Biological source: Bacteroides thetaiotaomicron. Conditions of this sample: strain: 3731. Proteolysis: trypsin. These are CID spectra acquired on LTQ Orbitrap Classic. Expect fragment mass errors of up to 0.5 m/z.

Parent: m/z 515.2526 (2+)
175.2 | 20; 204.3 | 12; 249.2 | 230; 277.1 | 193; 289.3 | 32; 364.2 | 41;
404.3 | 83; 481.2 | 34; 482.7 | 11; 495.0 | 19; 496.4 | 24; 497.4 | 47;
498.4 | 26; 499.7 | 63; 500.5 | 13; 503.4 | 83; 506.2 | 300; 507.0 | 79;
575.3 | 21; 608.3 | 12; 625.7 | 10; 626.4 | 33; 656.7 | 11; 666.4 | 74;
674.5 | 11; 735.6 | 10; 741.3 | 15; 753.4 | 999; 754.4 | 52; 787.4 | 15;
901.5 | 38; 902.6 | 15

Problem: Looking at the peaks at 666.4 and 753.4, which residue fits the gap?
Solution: The two peaks differ by 87.0; this matches serine (S), residue mass 87.0.

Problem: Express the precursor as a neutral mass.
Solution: The calculation (m/z − 1.00728) × 2 returns 1028.491 Da.

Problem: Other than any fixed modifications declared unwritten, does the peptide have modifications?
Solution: Negative.

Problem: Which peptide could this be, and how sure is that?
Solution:
#1 YISYVDGGR: 0.99

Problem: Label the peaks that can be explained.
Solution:
175.2,y1
249.2,a2
277.1,b2
289.3,y3
364.2,b3
404.3,y4
503.4,y5
506.2,prec-H2O++
626.4,b5
666.4,y6
753.4,y7
754.4,y7 13C

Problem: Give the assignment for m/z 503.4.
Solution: Assignment for m/z 503.4: y5, i.e. the last 5 residues (VDGGR), charge 1+.

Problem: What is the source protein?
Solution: HAD-IIIA family hydrolase (KQP59_01690, A0AA46UBS7), residues 140 to 148 (other genes whose proteins hold it: 1).